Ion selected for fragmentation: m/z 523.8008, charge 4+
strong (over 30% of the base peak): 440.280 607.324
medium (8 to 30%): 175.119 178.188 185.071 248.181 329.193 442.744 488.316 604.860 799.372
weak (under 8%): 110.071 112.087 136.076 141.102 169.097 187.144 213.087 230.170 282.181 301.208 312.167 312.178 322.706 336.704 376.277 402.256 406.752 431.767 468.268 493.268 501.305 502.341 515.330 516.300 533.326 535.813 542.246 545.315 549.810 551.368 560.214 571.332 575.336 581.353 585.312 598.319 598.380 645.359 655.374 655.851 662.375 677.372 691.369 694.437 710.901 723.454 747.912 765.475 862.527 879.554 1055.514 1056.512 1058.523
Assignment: [TMT6plex]-ATNRPDTLDPALLRPGR 0.99
Mods: a TMT 6/10/11-plex tag on the N-terminus | Chemical formula: C87[13C]4H155N28[15N]O27 | Explained intensity: 74% | Bonds covered: 14 of 16 | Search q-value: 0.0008 | Protein match: 26S proteasome regulatory subunit 10B (PSMC6, P62333) | Location: 278-294
Ion assignments:
440.280	y8 2+
607.324	b9 2+
442.744	b6 2+
329.193	y3
175.119	y1
604.860	y11 2+
691.369	b11 2+
694.437	y6-NH3
581.353	y5-NH3
336.704	b4 2+
230.170	whole tag
655.374	b4-NH3
493.268	b7 2+
169.097	internal PA
710.901	y13 2+
431.767	y8-NH3 2+
549.810	b8 2+
765.475	y7-NH3
402.256	b2
141.102	internal PA-CO
862.527	y8-NH3
516.300	b3
468.268	y4-NH3
655.851	b10 2+
747.912	b12 2+
312.167	y3-NH3
551.368	internal PALLR
879.554	y8
112.087	Imm-R-NH3
282.181	internal PAL
301.208	b1
213.087	internal PD
542.246	internal PDTLD
662.375	y12 2+
598.380	y5
598.319	b9-H2O 2+

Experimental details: Sampled organism(s): Homo sapiens. Micro-dissected arteriolar rings lysed in urea/thiourea/CHAPS buffer, FASP tryptic digestion, TMT 10-plex labelling, pooled, high-pH reverse-phase offline fractionation, low-pH nano-LC-MS/MS with data-dependent top-15 HCD on Orbitrap. Enzyme: trypsin. Recorded with HCD fragmentation (instrument: Q Exactive).